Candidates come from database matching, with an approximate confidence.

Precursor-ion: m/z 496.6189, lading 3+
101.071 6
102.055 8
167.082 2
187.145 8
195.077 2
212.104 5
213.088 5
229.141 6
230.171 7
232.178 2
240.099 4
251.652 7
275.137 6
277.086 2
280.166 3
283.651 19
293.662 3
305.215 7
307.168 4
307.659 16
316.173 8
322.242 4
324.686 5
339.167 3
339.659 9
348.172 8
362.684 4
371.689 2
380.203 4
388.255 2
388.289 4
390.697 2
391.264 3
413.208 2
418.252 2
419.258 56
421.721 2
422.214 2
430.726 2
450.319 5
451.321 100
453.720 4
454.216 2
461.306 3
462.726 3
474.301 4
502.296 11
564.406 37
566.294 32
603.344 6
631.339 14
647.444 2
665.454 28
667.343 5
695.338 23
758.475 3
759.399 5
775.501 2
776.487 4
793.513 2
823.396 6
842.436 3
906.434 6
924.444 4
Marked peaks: 451.321 is y1, 564.406 is y2, 665.454 is y3, 793.513 is y4, 419.258 is b1, 566.294 is b2, 695.338 is b3, 823.396 is b4, 924.444 is b5, 647.444 is y3-H2O, 775.501 is y4-H2O, 776.487 is y4-NH3, 388.255 is y4-H2O++, 502.296 is b2-CH4SO, 631.339 is b3-CH4SO, 759.399 is b4-CH4SO, 906.434 is b5-H2O, 391.264 is a1, 667.343 is a3, 277.086 is internal M(ox)E, 101.071 is immonium Q, 102.055 is immonium E, 305.215 is tag ion
Proposed sequence: (tmtpro)-NM(ox)EQTIK(tmtpro)
Probability: 99%
Modifications: a TMTpro tag on the N-terminus, oxidation on M2 and a TMTpro tag on K7
Bonds covered: 6 of 6
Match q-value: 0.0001
Precursor neutral mass: 1486.835 Da
Order not fixed by the main ion series: none

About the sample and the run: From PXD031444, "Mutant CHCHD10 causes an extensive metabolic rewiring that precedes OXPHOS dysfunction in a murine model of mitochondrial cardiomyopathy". Derived from Mus musculus. Heart tissue was minced, homogenized and lysed in 9 M urea, 50 mM Tris pH 8 with phosphatase and protease inhibitors. LC-MS/MS was run on an Orbitrap Fusion Lumos. Conditions of this sample: material: heart. Proteolysis: trypsin. Instrument used: Orbitrap Fusion Lumos. Fragmentation used: HCD.